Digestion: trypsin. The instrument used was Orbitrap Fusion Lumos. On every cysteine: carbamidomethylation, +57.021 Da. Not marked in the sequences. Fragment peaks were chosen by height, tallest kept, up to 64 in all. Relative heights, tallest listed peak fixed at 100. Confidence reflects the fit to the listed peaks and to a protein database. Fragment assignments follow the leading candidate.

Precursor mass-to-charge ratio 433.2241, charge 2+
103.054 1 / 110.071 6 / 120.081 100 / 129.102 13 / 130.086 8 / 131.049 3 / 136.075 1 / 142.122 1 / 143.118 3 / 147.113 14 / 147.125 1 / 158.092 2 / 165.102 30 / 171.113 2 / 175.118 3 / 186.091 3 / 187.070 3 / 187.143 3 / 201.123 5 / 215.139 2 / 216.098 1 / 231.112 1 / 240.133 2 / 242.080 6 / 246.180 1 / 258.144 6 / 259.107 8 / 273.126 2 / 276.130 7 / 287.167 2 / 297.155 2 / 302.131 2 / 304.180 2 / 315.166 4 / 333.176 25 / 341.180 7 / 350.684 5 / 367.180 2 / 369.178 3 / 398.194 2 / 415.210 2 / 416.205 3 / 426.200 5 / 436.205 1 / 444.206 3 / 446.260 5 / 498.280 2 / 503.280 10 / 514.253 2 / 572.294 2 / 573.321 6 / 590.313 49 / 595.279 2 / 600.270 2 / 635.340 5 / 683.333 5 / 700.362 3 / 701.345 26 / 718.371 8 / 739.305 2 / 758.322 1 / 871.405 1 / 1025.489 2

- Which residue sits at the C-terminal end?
  K = lysine.

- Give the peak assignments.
  147.113 [y1 +K], 333.176 [y3 +GE], 446.260 [y4 +I], 503.280 [y5 +G], 590.313 [y6 +S], 718.371 [y7 +Q], 129.102 [y1-H2O], 130.086 [y1-NH3], 258.144 [y2-H2O], 315.166 [y3-H2O], 700.362 [y7-H2O], 701.345 [y7-NH3], 350.684 [y7-H2O^2+], 259.107 [b2-NH3], 143.118 [int. GI-CO], 171.113 [int. GI], 187.070 [int. GE], 216.098 [int. QS], 120.081 [Imm-F]

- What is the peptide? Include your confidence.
  FQSGIGEK, high, 99%